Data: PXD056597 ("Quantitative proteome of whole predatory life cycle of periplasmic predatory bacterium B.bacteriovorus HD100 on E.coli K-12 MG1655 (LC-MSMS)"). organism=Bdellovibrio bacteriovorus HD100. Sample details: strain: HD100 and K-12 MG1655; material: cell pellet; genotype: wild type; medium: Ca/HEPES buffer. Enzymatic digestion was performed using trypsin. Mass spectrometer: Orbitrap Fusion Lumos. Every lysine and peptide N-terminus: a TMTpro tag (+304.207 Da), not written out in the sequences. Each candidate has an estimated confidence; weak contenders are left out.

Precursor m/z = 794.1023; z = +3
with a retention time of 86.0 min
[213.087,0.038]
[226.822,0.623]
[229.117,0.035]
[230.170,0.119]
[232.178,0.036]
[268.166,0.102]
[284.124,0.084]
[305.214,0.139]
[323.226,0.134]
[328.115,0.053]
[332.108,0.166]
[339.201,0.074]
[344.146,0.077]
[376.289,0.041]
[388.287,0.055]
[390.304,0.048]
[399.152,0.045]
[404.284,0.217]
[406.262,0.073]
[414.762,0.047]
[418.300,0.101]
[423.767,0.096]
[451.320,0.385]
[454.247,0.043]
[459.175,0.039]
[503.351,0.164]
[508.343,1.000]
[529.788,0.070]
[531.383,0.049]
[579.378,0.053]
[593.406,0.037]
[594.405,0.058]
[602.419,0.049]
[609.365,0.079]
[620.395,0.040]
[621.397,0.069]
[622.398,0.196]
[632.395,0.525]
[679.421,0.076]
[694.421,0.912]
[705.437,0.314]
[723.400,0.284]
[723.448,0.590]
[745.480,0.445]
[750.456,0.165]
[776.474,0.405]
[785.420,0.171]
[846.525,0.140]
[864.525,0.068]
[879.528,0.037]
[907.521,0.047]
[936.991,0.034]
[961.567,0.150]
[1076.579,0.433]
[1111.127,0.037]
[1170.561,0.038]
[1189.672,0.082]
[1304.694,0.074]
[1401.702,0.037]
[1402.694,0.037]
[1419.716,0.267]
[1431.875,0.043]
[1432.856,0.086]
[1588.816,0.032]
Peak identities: y2 at 508.343; y3 at 694.421; b3 at 632.395; b4 at 745.480; b7 at 1076.579; y1 at 451.320; b10 at 1419.716; b1 at 404.284; internal TDD at 332.108; b2 at 503.351; b5 at 846.525; intact tag at 305.214; internal PAV at 268.166; internal DPA at 284.124; b8 at 1189.672; internal DDI at 344.146; y3-NH3(2+) at 339.201; b9 at 1304.694; y5 at 864.525; internal DDP at 328.115; internal DDPA at 399.152; internal PAVW at 454.247; a1 at 376.289; internal DDID at 459.175; internal DP at 213.087; b10-H2O 13C at 1402.694; b10-H2O at 1401.702; internal VE at 229.117
Top hit: VVEITDDIDDPAVWGK
Estimated probability: 99%
Other candidates: none
Backbone bonds with an ion: 13 of 15; Protein match: nitrite reductase (cytochrome; ammonia-forming) (nrfA, Q6MJF3); Residues: 42-57; Taxon: Bdellovibrio bacteriovorus; Precursor neutral mass: 2379.285 Da; Order taken from the database: A12-V13